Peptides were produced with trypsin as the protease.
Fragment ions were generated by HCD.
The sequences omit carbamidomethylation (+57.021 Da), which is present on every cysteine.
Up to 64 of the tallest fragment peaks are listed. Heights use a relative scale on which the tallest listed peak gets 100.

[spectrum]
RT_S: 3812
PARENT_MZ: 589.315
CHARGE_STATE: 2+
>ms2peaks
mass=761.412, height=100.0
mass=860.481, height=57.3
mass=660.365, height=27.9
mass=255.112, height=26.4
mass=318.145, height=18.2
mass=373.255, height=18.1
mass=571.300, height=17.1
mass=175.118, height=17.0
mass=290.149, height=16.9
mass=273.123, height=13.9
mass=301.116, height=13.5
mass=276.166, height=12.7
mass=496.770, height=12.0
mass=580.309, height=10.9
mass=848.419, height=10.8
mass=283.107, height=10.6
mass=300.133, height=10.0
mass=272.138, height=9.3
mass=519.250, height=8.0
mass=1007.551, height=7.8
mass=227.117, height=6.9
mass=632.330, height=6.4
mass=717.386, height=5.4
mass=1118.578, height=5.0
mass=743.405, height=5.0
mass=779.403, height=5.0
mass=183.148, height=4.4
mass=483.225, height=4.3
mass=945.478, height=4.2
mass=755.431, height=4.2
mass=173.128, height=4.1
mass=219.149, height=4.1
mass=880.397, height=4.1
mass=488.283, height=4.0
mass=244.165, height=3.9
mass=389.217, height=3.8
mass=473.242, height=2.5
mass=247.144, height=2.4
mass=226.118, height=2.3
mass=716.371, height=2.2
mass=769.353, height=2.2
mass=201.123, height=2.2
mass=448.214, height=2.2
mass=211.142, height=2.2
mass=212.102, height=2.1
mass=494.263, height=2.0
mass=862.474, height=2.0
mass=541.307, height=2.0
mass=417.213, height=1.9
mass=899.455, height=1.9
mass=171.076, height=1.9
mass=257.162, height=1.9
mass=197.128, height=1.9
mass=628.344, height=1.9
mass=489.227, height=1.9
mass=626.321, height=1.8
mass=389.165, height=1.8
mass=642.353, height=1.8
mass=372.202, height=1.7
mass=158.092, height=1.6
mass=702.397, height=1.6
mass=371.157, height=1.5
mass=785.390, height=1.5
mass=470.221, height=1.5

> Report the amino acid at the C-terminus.
Arginine, R.

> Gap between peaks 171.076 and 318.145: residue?
Delta = 147.069; match: phenylalanine (F) (residue mass 147.068).

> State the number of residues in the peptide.
It contains 10 residues.

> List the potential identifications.
[Acetyl]-QFVTATDVVR (confidence 99%)

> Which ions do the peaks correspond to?
mz,ion
175.118,y1
373.255,y3
488.283,y4
660.365,y6
761.412,y7
860.481,y8
1007.551,y9
171.076,b1
318.145,b2
417.213,b3
158.092,y1-NH3
257.162,y2-NH3
642.353,y6-H2O
743.405,y7-H2O
372.202,y7-H2O^2
300.133,b2-H2O
301.116,b2-NH3
290.149,a2
389.217,a3
580.309,prec-H2O^2
173.128,int(VT-CO)
201.123,int(VT)
219.149,int(FV-CO)
247.144,int(FV)
389.165,int(TATD)

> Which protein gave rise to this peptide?
Plastin-2 (LCP1, P13796), residues 348 to 357.

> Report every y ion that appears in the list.
y1, y3, y4, y6, y7, y8 and y9.